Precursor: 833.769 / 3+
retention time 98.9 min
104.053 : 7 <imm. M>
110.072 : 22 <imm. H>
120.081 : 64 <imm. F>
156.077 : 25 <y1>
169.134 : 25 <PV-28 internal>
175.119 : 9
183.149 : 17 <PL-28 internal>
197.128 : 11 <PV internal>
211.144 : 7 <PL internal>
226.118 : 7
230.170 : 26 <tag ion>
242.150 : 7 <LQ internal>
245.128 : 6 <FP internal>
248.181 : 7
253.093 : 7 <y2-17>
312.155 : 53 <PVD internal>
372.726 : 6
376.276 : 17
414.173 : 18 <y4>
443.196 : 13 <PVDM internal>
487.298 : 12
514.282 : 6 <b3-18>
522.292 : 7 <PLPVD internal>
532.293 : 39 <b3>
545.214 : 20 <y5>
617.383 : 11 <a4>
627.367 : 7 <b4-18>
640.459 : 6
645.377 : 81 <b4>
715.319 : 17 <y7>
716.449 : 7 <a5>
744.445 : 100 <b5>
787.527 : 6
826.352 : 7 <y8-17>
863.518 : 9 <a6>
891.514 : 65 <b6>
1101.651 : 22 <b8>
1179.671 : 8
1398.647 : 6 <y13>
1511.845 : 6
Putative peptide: (+229.16)-NSTIVFPLPVDMLQGIMGSNH - 90%
Molecular formula: C108[13C]4H180N27[15N]O32S2; Monoisotopic mass: 2498.2864 Da; Explained intensity: 90%; Protein: Stomatin (Stom, P54116); Residues: 264-284; Observed mass: 2498.285 Da; Residues the ladder does not order: N1-T3, P7-L8, P9-Q14, G15-I16, G18-N20

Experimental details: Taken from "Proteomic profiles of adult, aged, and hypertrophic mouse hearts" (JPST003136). The sample derives from Mus musculus. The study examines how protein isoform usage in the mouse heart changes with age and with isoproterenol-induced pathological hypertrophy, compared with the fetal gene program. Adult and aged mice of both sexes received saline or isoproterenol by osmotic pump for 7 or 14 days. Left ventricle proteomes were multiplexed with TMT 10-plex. Left ventricles homogenized and sonicated, trypsin digested, TMT 10-plex labelled, high-pH reversed-phase fractionated; nanoLC on Easy-nLC, 120 min gradient, Q-Exactive HF DDA top 15. Sample conditions: strain: C57BL/6J; material: heart left ventricle. Proteins were digested with trypsin. Which fragmentation method? HCD.